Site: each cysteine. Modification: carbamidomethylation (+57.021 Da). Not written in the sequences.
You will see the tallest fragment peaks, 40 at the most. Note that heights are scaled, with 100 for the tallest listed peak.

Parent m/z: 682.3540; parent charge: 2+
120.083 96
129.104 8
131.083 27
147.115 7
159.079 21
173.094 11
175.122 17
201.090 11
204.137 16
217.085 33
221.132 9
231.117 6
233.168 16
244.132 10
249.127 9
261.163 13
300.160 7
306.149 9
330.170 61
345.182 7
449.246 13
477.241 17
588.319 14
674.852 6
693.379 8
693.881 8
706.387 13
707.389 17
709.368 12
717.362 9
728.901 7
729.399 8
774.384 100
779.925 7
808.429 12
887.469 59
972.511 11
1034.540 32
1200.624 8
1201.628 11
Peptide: TDLFIGENALDR
How sure: 99%
Other candidates: nothing close
Elemental formula: C59H94N16O21 | Error: +11.4 ppm | Bond coverage: 7 of 11 | Protein: 1-propanol dehydrogenase PduQ (RAK27_04030, A0AAW9JT90) | Taxon: Carnobacterium maltaromaticum | Observed mass: 1362.693 Da | Order not fixed by the main ion series: T1-D2, N8-D11
Identified fragments:
mz,ion
120.083,Imm-F
175.122,y1
217.085,b2
233.168,internal LF-CO
261.163,internal LF
300.160,internal IGE
330.170,b3
449.246,a4
477.241,b4
588.319,y5
717.362,y6
774.384,y7
887.469,y8
1034.540,y9

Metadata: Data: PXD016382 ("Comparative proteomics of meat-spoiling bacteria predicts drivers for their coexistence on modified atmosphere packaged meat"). Conditions of this sample: material: bacterial cells; medium: meat simulation medium; time: exponential growth phase. Proteolysis: trypsin. Fragment spectra were generated by HCD and measured on Q Exactive HF-X.